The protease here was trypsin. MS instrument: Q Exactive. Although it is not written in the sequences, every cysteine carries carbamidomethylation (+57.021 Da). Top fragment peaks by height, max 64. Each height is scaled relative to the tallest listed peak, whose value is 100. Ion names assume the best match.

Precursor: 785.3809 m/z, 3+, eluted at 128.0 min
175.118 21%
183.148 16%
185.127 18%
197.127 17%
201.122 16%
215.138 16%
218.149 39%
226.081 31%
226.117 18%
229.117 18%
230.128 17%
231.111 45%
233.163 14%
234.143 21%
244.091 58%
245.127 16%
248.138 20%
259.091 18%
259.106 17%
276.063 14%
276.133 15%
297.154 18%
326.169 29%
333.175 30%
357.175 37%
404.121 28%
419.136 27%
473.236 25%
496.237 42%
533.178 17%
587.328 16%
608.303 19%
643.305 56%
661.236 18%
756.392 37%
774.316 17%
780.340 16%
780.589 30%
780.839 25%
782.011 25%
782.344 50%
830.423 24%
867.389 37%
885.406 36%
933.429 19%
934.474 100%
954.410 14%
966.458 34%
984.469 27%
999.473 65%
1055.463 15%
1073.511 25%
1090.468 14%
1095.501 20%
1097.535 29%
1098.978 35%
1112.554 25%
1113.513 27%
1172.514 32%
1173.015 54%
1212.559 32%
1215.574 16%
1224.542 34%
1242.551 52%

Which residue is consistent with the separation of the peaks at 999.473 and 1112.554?
The step is 113.081; leucine or isoleucine (L/I) has residue mass 113.084 and matches it.

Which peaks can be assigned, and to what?
201.122	y2-17
218.149	y2
226.081	b2-18
244.091	b2
333.175	y3
357.175	EQV internal
496.237	y4
643.305	y5
756.392	y6
867.389	b7-18
885.406	b7
966.458	b8-18
984.469	b8
999.473	y8
1095.501	b9-18
1112.554	y9
1113.513	b9
1224.542	b10-18
1242.551	b10

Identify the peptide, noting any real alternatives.
ENVEREQVEEINELFYDAK [probable]

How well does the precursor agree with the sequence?
m/z calculated: 785.3764. Resulting error: +5.7 ppm.

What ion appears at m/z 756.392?
Peak at m/z 756.392, assigned y6: the last 6 residues (LFYDAK), charge 1+.

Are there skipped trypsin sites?
1, on the C-terminal side of R5.